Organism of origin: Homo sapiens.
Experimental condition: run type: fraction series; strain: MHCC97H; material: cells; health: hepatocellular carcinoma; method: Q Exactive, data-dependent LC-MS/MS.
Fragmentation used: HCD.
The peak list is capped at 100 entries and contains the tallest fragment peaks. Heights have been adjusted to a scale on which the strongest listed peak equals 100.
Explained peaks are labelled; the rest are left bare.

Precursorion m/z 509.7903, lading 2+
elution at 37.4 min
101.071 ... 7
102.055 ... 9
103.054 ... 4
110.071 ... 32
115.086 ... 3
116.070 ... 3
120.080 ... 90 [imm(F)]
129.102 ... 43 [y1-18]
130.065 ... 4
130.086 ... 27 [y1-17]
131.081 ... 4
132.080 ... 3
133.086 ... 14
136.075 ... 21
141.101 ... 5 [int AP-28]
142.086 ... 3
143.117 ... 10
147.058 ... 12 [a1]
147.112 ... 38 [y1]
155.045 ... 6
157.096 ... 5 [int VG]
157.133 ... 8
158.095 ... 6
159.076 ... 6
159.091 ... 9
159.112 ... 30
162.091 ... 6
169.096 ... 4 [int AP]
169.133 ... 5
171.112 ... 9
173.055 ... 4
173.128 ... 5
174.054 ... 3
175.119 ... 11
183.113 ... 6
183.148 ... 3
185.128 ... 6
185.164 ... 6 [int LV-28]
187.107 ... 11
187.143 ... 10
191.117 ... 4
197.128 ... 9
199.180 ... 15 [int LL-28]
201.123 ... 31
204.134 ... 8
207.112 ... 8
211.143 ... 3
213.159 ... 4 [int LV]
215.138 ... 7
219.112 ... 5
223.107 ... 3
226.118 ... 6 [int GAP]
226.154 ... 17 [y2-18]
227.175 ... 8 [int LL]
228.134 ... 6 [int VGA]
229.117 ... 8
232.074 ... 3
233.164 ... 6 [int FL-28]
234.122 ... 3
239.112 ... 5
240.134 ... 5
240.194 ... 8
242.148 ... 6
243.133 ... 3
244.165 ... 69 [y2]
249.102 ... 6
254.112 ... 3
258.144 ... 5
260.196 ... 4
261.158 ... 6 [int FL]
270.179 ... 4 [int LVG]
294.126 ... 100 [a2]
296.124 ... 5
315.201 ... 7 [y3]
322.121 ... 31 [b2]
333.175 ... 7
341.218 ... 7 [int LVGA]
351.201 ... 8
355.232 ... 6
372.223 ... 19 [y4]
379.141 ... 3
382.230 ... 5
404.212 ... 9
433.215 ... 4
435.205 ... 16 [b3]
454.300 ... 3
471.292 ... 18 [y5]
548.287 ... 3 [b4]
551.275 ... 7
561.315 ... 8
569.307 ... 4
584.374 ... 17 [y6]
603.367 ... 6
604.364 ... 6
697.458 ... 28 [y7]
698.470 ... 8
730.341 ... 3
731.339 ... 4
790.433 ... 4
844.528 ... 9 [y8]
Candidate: (carb)-MFLLVGAPK 99%
PTMs: carbamylation on the N-terminus
Molecular formula: C48H79N11O11S
Share of listed intensity explained: 56%
Protein's organism: Homo sapiens
Precursor neutral mass: 1017.566 Da
Residues the ladder does not order: none